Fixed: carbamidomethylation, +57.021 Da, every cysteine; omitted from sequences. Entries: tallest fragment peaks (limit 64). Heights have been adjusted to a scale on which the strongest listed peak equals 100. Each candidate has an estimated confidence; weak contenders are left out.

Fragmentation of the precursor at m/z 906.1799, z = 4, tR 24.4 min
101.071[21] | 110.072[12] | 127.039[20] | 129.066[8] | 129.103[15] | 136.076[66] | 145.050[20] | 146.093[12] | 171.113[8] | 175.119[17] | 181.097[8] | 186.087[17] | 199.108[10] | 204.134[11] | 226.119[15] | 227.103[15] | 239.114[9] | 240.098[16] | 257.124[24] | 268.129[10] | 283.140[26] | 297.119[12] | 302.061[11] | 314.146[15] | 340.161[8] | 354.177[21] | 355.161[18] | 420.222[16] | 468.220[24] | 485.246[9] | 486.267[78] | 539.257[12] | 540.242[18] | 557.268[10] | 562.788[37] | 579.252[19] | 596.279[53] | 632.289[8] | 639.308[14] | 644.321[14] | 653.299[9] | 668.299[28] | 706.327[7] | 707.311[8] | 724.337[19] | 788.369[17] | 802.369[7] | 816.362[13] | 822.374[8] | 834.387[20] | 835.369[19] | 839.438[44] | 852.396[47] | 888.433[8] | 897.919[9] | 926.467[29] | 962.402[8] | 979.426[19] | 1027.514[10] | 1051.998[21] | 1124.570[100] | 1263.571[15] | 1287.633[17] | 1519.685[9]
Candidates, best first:
1. QQPGQGQQPEQGQQPGQGQQGYYPTSPQQPGQGK (90%)
Mods: none
Monoisotopic mass: 3620.6629 Da
Share of listed intensity explained: 80%
Residues whose order the peaks leave open: G4-Q5, P9-G12, P15-Y22, P27-Q29, P30-Q32, G33-K34
Peak labels:
204.13,y2
486.27,y5
839.44,y8
420.22,y8^2+
926.47,y9
1027.51,y10
1124.57,y11
562.79,y11^2+
1287.63,y12
644.32,y12^2+
1052.00,y20^2+
257.12,b2
354.18,b3
539.26,b5
596.28,b6
724.34,b7
852.40,b8
1263.57,b12
1519.69,b14
129.10,y1-18
239.11,b2-18
240.10,b2-17
579.25,b6-17
706.33,b7-18
707.31,b7-17
834.39,b8-18
835.37,b8-17
101.07,a1
171.11,internal-PT-28
181.10,internal-PT-18
186.09,internal-GQ
199.11,internal-PT
226.12,internal-QP
227.10,internal-PE
283.14,internal-QPG
314.15,internal-QGQ
340.16,internal-PGQG
355.16,internal-QPE
468.22,internal-PGQGQ
540.24,internal-PEQGQ
639.31,internal-PTSPQQ
668.30,internal-PEQGQQ
136.08,Imm-Y

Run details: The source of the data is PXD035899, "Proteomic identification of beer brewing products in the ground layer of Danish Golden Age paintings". Recorded for this sample: material: painting ground layer (canvas). Proteolysis: trypsin. Measured on Q Exactive HF (HCD).